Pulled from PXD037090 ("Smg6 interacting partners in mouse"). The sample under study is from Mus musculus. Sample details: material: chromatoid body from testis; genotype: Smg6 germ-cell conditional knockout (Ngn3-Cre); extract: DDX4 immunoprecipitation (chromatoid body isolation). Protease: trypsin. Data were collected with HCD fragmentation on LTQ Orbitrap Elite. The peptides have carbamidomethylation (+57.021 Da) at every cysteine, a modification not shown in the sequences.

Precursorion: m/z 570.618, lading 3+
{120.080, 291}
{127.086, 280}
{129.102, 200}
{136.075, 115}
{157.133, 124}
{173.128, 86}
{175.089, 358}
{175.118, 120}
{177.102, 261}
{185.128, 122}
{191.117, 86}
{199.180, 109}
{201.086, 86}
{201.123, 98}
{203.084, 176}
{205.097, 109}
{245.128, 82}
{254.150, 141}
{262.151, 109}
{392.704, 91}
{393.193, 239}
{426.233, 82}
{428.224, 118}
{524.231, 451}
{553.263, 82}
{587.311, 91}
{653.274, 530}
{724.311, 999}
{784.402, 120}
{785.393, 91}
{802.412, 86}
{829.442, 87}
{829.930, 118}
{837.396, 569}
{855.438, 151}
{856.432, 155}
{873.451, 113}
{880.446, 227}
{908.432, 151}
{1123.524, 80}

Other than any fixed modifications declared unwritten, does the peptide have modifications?
No modifications to list.

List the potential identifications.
{"AMGTLLNTAIAEMMSR": 0.99}

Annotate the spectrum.
175.118 is y1 +R; 262.151 is y2 +S; 393.193 is y3 +M; 524.231 is y4 +M; 653.274 is y5 +E; 724.311 is y6 +A; 837.396 is y7 +I; 908.432 is y8 +A; 1123.524 is y10 +NT; 203.084 is b2 +AM; 802.412 is b8; 873.451 is b9 +A; 245.128 is y2-NH3; 553.263 is y10-H2O^2; 784.402 is b8-H2O; 785.393 is b8-NH3; 855.438 is b9-H2O; 856.432 is b9-NH3; 175.089 is a2; 157.133 is int. AI-CO; 185.128 is int. AI; 201.086 is int. AE